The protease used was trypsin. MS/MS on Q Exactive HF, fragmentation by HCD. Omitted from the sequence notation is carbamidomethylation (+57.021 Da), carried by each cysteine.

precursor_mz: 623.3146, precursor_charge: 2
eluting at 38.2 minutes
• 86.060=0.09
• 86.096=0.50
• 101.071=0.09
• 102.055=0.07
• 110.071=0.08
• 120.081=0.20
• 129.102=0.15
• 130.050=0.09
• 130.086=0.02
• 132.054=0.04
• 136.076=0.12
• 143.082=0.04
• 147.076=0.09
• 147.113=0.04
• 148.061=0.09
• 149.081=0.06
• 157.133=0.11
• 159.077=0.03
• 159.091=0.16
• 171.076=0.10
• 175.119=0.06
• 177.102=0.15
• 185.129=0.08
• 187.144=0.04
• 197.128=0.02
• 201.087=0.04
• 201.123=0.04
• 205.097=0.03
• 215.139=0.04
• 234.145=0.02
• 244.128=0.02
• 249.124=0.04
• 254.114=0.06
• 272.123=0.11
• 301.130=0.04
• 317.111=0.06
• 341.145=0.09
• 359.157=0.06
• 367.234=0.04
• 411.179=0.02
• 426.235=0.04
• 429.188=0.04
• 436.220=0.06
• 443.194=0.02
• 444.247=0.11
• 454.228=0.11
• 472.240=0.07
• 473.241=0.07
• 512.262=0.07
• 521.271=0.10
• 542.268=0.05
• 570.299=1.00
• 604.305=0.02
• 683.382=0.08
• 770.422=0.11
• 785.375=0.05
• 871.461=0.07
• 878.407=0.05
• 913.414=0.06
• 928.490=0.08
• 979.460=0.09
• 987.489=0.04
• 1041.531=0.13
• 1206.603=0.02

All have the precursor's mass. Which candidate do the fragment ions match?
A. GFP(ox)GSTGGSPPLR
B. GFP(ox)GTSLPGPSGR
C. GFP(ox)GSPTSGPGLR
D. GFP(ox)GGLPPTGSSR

B, i.e. GFP(ox)GTSLPGPSGR. The number of matched b and y ions is 7 for A, 10 for B, 6 for C and 7 for D.

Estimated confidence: high, 90%
Fragment matches: 570.299 (y6), 86.096 (imm(L/I)), 120.081 (imm(F)), 177.102 (a2), 1041.531 (y11), 272.123 (int P(ox)GT), 770.422 (y8), 521.271 (y11^2), 171.076 (int P(ox)G), 683.382 (y7), 928.490 (y10), 871.461 (y9), 512.262 (y11-H2O^2), 473.241 (y5), 472.240 (int P(ox)GTSL), 359.157 (int P(ox)GTS), 175.119 (y1), 254.114 (int P(ox)GT-H2O), 201.123 (int SL), 143.082 (int P(ox)G-CO), 205.097 (b2), 159.077 (int GT)